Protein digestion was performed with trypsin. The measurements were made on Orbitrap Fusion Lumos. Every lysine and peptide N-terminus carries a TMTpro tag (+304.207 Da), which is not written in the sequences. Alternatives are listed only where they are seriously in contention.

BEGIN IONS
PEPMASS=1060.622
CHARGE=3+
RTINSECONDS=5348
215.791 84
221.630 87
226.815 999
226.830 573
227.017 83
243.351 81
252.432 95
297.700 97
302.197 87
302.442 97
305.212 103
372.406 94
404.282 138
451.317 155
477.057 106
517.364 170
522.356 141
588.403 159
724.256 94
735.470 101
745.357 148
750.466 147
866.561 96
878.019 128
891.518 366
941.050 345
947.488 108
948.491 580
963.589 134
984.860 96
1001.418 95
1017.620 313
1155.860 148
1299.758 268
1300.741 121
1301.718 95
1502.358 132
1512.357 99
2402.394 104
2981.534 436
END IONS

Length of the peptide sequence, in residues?
Peptide length = 22 residues.

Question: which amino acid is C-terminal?
That is lysine (K).

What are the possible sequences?
VLAFLDAEDAKVPANPGILN(deam)AK
Assignment confidence: 0.95
Next best: none in contention

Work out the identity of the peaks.
891.518 = b11++, 941.050 = b12++, 1017.620 = y7, 1299.758 = y10, 517.364 = b2, 588.403 = b3, 451.317 = y1, 750.466 = y4, 522.356 = y2, 404.282 = b1, 963.589 = b6, 305.212 = intact tag, 735.470 = b4

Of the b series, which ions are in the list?
b1, b2, b3, b4, b6, b11 and b12.

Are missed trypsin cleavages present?
No cut occurred after K11, so the count is 1.

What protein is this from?
Small ribosomal subunit protein bS1 (rpsA, Q6MP05), residues 11 to 32.

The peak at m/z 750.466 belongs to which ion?
You are looking at y4 at m/z 750.466, which corresponds to the last 4 residues (LNAK), charge 1+.